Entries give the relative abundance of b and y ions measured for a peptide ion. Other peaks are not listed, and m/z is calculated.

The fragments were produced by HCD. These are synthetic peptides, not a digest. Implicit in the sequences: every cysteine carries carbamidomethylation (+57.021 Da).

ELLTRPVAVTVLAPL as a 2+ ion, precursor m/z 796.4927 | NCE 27
132.102: 3 <y1>, 229.155: 999 <y2>, 243.134: 11 <b2>, 300.192: 92 <y3>, 356.218: 3 <b3>, 413.276: 6 <y4>
440.766: 3 <b8^2>, 457.266: 1 <b4>, 490.300: 20 <b9^2>, 512.344: 2 <y5>, 540.824: 106 <b10^2>, 590.358: 80 <b11^2>
613.367: 11 <b5>, 646.900: 50 <b12^2>, 682.419: 20 <b13^2>, 730.945: 2 <b14^2>, 809.488: 6 <b7>, 880.525: 9 <b8>
979.594: 29 <b9>, 1080.641: 34 <b10>, 1179.710: 68 <b11>, 1236.767: 1 <y12>, 1292.794: 65 <b12>, 1349.851: 1 <y13>
1363.831: 417 <b13>

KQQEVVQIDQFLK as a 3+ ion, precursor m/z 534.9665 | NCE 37
147.113: 275 <y1>, 257.161: 111 <b2>, 257.635: 80 <b4^2>, 260.197: 281 <y2>, 268.166: 9 <y4^2>, 307.169: 42 <b5^2>
325.679: 5 <y5^2>, 356.703: 17 <b6^2>, 382.221: 6 <y6^2>, 385.219: 152 <b3>, 407.265: 279 <y3>, 420.732: 4 <b7^2>
514.262: 743 <b4>, 535.324: 260 <y4>, 545.319: 4 <y9^2>, 613.330: 999 <b5>, 650.351: 544 <y5>, 712.399: 289 <b6>
763.435: 477 <y6>, 840.457: 82 <b7>, 891.493: 195 <y7>, 990.562: 47 <y8>, 1068.568: 6 <b9>, 1196.627: 5 <b10>

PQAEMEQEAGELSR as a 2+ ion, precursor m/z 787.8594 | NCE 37
175.119: 411 <y1>, 226.119: 999 <b2>, 262.151: 144 <y2>, 297.156: 429 <b3>, 375.235: 173 <y3>, 426.198: 283 <b4>
504.278: 42 <y4>, 557.239: 57 <b5>, 561.299: 166 <y5>, 632.336: 478 <y6>, 761.379: 309 <y7>, 889.437: 476 <y8>
1018.480: 467 <y9>, 1149.521: 540 <y10>, 1278.563: 365 <y11>, 1349.600: 867 <y12>, 1477.659: 52 <y13>

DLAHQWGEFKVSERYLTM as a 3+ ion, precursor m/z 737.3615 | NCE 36
150.058: 382 <y1>, 229.118: 497 <b2>, 251.106: 377 <y2>, 300.155: 62 <b3>, 404.690: 14 <b7^2>, 437.214: 404 <b4>
469.212: 30 <b8^2>, 527.253: 16 <y4>, 563.800: 111 <y9^2>, 565.273: 553 <b5>, 637.334: 100 <y10^2>, 656.328: 81 <b11^2>
683.354: 144 <y5>, 699.844: 13 <b12^2>, 730.366: 64 <y12^2>, 751.352: 180 <b6>, 808.374: 158 <b7>, 812.397: 161 <y6>
823.406: 116 <y13^2>, 842.416: 25 <b14^2>, 887.435: 76 <y14^2>, 899.429: 999 <y7>, 923.947: 16 <b15^2>, 937.416: 350 <b8>
955.965: 80 <y15^2>, 980.489: 68 <b16^2>, 991.483: 82 <y16^2>, 998.498: 860 <y8>, 1084.485: 153 <b9>, 1126.593: 135 <y9>
1273.661: 46 <y10>, 1459.725: 27 <y12>

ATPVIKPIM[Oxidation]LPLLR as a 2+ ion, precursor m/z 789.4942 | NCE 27
173.092: 27 <b2>, 175.119: 27 <y1>, 270.145: 39 <b3>, 369.213: 202 <b4>, 482.297: 189 <b5>, 484.802: 35 <y8^2>
498.340: 24 <y4>, 548.849: 149 <y9^2>, 605.391: 74 <y10^2>, 610.392: 20 <b6>, 611.424: 13 <y5>, 703.452: 999 <y12^2>
707.445: 9 <b7>, 753.976: 59 <y13^2>, 758.459: 11 <y6>, 871.543: 12 <y7>, 968.596: 719 <y8>, 1080.649: 8 <b10>
1096.691: 258 <y9>, 1209.775: 107 <y10>, 1308.844: 26 <y11>, 1403.870: 9 <b13>, 1405.896: 27 <y12>

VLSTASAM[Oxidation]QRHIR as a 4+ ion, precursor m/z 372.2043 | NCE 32
175.119: 603 <y1>, 213.160: 286 <b2>, 288.203: 115 <y2>, 291.185: 53 <y4^2>, 300.192: 28 <b3>, 355.214: 99 <y5^2>
425.262: 245 <y3>, 428.732: 75 <y6^2>, 464.251: 225 <y7^2>, 507.767: 838 <y8^2>, 543.285: 999 <y9^2>, 593.809: 266 <y10^2>
637.325: 209 <y11^2>